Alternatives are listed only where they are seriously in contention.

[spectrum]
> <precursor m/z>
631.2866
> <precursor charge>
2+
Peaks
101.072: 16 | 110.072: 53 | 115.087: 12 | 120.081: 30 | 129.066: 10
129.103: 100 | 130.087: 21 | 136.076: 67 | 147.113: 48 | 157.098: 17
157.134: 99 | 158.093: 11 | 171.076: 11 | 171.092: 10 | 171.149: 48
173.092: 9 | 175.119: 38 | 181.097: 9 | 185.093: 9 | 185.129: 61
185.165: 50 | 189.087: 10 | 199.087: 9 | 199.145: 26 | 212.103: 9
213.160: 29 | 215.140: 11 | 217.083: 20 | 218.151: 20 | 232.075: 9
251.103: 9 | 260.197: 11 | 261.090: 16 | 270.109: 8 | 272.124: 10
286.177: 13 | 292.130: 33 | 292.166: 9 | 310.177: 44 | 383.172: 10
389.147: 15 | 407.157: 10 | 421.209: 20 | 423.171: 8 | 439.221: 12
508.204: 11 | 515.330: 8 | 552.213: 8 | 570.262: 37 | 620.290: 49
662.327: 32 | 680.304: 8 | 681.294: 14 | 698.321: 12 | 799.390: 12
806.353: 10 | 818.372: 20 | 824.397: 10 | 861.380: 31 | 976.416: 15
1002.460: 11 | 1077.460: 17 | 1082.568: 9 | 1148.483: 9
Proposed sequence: LATDYQMEYK
How sure: highly likely, 90%
Modifications: none
Molecular formula: C56H84N12O19S
Precursor error: -8.7 ppm
Share of listed intensity explained: 49%
Backbone bonds with an ion: 8 of 9
Protein's organism: Neurospora crassa
Observed mass: 1260.559 Da
Residues whose order the peaks leave open: L1-A2
Peak annotations: 147.113 y1+ +K, 310.177 y2+ +Y, 439.221 y3+ +E, 570.262 y4+ +M, 698.321 y5+ +Q, 861.380 y6+ +Y, 976.416 y7+ +D, 1077.460 y8+ +T, 185.129 b2+ +LA, 286.177 b3+ +T, 129.103 y1-H2O+, 130.087 y1-NH3+, 292.166 y2-H2O+, 421.209 y3-H2O+, 680.304 y5-H2O+, 681.294 y5-NH3+, 157.134 a2+, 389.147 QME internal, 407.157 DYQ internal, 423.171 YQM internal, 508.204 TDYQ internal, 552.213 YQME internal, 101.072 immonium Q, 136.076 immonium Y

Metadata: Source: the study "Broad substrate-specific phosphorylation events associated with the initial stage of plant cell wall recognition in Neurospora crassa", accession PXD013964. Derived from Neurospora crassa. Conditions of this sample: strain: FGSC 2489; genotype: wild type; medium: Vogel's salts, pre-grown on 2% sucrose; treatment: D-xylose; dose: 2 mM; time: 2 minute. Protease for the digest: trypsin. Data were collected on Q Exactive.